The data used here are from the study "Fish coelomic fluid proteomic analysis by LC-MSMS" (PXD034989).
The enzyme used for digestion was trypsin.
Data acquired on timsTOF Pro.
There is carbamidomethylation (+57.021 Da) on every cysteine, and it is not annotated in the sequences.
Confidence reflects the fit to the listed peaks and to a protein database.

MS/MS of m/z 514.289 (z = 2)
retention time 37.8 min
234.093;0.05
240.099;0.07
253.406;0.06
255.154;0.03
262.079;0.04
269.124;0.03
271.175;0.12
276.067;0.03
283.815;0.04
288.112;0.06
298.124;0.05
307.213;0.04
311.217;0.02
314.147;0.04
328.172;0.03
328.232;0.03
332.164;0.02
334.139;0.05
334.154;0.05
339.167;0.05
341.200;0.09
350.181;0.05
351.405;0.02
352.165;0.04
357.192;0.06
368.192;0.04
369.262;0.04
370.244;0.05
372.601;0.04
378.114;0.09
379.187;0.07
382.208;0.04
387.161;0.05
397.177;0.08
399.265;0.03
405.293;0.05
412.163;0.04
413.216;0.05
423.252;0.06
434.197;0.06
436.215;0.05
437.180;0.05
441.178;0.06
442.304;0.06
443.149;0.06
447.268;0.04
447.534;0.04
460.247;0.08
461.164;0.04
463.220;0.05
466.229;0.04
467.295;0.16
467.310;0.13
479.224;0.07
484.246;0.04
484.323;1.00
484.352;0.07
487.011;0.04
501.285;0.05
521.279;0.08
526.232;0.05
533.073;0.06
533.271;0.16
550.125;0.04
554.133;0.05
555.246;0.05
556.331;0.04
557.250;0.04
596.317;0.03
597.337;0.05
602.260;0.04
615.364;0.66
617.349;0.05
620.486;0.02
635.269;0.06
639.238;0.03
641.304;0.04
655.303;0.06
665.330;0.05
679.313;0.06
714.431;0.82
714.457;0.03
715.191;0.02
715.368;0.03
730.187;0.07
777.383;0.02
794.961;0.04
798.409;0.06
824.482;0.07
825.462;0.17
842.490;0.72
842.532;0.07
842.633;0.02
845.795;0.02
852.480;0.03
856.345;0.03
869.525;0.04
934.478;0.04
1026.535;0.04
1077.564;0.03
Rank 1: GQQVMPVLR (99%)
Chemical formula: C44H78N14O12S
Monoisotopic mass: 1026.5644 Da
Backbone bonds with an ion: 5 of 8
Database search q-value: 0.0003
Residues whose order the peaks leave open: G1-Q2, V7-R9
Fragment annotation: y4 484.323, y6 714.431, y7 842.490, y5 615.364, y7-NH3 825.462, y4-NH3 467.295, y2-NH3 271.175, b4 413.216, y3-NH3 370.244, b6 641.304, b3 314.147, y3-H2O 369.262